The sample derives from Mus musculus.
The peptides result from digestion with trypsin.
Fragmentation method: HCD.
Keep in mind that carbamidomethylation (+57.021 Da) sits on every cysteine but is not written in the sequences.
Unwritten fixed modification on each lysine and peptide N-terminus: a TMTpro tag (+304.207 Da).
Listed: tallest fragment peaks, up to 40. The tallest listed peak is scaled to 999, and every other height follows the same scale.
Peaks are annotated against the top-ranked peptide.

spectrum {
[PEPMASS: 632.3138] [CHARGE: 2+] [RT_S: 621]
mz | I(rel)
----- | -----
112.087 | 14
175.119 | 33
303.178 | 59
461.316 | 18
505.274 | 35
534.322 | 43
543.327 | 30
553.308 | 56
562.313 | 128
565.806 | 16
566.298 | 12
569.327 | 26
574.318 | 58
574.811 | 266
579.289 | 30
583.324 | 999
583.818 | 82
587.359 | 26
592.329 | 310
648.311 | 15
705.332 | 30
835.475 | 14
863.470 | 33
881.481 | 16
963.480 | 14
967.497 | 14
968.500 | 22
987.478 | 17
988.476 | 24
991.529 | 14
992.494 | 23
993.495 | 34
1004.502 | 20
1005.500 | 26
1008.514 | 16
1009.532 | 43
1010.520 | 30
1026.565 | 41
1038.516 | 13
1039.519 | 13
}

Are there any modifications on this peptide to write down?
Yes; phosphorylation on S3.

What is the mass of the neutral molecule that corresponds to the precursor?
The value is 1262.613 Da, the product of (m/z − 1.00728) and 2.

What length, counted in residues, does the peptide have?
8 residues in total.

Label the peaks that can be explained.
175.119 [y1]; 303.178 [y3]; 579.289 [y5]; 461.316 [b1]; 648.311 [y6-98]; 705.332 [y7-98]; 587.359 [b3-98]; 863.470 [b5-98]; 991.529 [b7-98]; 583.324 [precursor-98^2]; 112.087 [imm(R-17)]

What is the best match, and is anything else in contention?
RGS[Phospho]FEAGR
Probability: 0.99
Runners-up: n/a